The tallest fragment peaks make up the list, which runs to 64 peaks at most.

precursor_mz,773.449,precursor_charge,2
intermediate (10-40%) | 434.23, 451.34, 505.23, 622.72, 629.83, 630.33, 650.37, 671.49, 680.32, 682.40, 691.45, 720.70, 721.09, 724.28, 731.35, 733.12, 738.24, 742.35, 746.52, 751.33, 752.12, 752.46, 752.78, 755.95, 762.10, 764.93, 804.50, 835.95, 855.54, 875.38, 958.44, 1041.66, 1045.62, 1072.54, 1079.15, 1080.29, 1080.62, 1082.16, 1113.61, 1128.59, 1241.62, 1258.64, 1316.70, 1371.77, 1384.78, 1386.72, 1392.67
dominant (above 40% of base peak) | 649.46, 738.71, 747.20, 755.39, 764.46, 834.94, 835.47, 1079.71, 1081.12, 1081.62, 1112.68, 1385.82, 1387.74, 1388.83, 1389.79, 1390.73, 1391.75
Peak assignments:
671.49 → y6
742.35 → y7 +A
855.54 → y8 +I
1041.66 → y10 +GE
1112.68 → y11 +A
434.23 → b1 +(+304.21)-E
505.23 → b2 +A
691.45 → b4 +GE
804.50 → b5 +I
875.38 → b6 +A
1045.62 → b8 +GL
1258.64 → b10 +NV
1371.77 → b11 +L
1241.62 → b10-NH3
764.46 → prec-H2O^2
1113.61 → y11 iso1
Proposed sequence: (+304.21)-EAGEIAGLNVLR (almost certain)
Modified residues: a TMTpro tag on the N-terminus; Elemental formula: C61[13C]7H117N17[15N]2O21; Calculated monoisotopic mass: 1544.8847 Da; Share of listed intensity explained: 21%; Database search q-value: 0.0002; From protein: Chaperone protein DnaK (dnaK, A0ABY3WCL9); Order taken from the database: G3-E4, G7-L8, N9-V10

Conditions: Sampled organism(s): Streptomyces formicae. Conditions of this sample: material: whole-cell biomass; medium: SFM agar; time: 5 days growth. For digestion, trypsin was used. Note that the data were acquired on Orbitrap Eclipse with CID fragmentation. Expect fragment mass errors of up to 0.5 m/z.